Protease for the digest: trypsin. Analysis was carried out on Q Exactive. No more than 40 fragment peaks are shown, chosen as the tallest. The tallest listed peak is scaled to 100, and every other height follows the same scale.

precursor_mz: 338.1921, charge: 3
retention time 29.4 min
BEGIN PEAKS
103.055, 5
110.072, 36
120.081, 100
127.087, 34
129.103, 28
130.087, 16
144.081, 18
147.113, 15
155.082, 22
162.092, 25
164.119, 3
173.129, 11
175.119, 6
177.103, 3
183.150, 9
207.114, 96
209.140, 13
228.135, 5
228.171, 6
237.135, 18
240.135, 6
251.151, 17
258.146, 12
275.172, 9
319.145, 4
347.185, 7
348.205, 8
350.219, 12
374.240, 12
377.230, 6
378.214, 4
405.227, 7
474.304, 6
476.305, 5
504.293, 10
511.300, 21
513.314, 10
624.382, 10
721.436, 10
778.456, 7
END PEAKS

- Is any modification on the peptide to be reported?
  No reportable modification.

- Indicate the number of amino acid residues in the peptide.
  A total of 9 residues.

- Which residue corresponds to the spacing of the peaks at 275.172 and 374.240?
  They sit 99.068 apart, and that matches valine (V) (residue mass 99.068).

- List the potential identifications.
    SFGPLHVQK: firm

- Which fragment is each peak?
  120.081: imm F, 207.114: a2, 110.072: imm H, 127.087: int. GP-28, 129.103: y1-18, 155.082: int. GP, 511.300: y4, 237.135: int. HV, 251.151: int. LH, 130.087: y1-17, 147.113: y1, 209.140: int. HV-28, 258.146: y2-17, 374.240: y3, 350.219: int. LHV, 624.382: y5, 721.436: y6, 275.172: y2, 348.205: int. PLH, 778.456: y7, 405.227: int. GPLH, 228.135: int. VQ

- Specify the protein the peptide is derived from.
  Metallo-beta-lactamase domain-containing protein (HMPREF9195_00817, A0AA87NTR6, Treponema medium), residues 99 to 107.

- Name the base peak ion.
  m/z 120.081, ion imm F, the immonium ion of phenylalanine.